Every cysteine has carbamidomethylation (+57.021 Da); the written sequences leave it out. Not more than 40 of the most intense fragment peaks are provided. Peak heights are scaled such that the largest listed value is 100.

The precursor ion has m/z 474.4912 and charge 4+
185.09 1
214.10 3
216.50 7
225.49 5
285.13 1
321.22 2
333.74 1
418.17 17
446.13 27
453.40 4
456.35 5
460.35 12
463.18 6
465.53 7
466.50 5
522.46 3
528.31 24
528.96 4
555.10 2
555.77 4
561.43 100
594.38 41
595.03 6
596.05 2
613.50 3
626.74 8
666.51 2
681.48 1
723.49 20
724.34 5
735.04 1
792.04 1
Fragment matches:
  561.43 y14+++
  594.38 y15+++
  528.31 y13+++
  723.49 b14++
  418.17 b9++
  214.10 b3
  613.50 y16+++
Sequence: GGVVNAAK[Label:13C(6)15N(2)]EEHETDEK[Label:13C(6)15N(2)]R[Label:13C(6)15N(4)]
Match confidence: near certain
Molecular formula: C58[13C]18H125N17[15N]8O30 | Mass error: -1.8 ppm | Share of listed intensity explained: 62% | Cleavages seen: 6 of 16 | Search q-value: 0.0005 | Source protein: U2 snRNP-associated SURP motif-containing protein (U2SURP, O15042) | Position in protein: 138-154 | Neutral mass: 1893.936 Da

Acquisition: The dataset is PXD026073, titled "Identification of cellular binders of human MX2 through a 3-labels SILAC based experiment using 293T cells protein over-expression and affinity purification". Organism(s): Homo sapiens. Sample conditions: strain: 293T; material: cell lysate; extract: streptavidin affinity purification. The proteins had been digested by trypsin. The peptides were measured on LTQ Orbitrap Velos. Fragment m/z values are accurate only to about 0.5.